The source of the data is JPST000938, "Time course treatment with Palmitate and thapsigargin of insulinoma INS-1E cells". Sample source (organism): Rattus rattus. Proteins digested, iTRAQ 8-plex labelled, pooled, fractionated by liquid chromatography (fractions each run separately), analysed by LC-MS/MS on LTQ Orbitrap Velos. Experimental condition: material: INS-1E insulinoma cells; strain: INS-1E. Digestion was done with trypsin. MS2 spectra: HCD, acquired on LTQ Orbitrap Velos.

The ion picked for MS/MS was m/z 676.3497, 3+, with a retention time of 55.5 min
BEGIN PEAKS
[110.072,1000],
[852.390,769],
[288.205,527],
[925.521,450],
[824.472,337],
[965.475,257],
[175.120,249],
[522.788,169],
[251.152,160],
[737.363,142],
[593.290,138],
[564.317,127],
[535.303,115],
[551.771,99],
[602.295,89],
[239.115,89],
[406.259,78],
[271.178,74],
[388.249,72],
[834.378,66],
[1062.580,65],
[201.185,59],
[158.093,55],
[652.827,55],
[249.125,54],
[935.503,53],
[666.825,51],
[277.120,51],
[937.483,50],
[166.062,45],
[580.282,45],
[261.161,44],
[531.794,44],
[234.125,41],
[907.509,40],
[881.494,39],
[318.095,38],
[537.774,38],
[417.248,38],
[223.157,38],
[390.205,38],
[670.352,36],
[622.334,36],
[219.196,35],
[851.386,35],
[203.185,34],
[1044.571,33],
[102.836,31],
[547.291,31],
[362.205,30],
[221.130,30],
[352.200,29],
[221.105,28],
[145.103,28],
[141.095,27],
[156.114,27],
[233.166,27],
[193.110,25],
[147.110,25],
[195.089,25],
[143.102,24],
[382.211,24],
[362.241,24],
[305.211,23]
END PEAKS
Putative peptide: [+304.2054]-TESDDLHTFLFEIR [secure]
Mods: an iTRAQ 8-plex tag on the N-terminus | Formula: C84[13C]7H139N22[15N]O29 | Mass error: -2.0 ppm | Order taken from the database: F9-L10
Assigned peaks:
ion	m/z
y1	175.12
y2	288.21
y3	417.25
y4	564.32
y6	824.47
y7	925.52
y8	1062.58
y8^2	531.79
b1	406.26
b2	535.30
b3	622.33
b4	737.36
b5	852.39
b6	965.48
b7^2	551.77
b8^2	602.30
y1-17	158.09
y2-17	271.18
y4-17	547.29
y7-18	907.51
y8-18	1044.57
y8-18^2	522.79
b5-18	834.38
b8-18^2	593.29
b9-18^2	666.83
a6	937.48
precursor-18^3	670.35
HT-18 internal	221.11
TF-28 internal	221.13
LH-28 internal	223.16
FL-28 internal	233.17
HT internal	239.12
TF internal	249.13
LH internal	251.15
FL internal	261.16
FE internal	277.12
SDD internal	318.10
LHT internal	352.20
TFL internal	362.21
LFE internal	390.21
imm. H	110.07
whole tag	305.21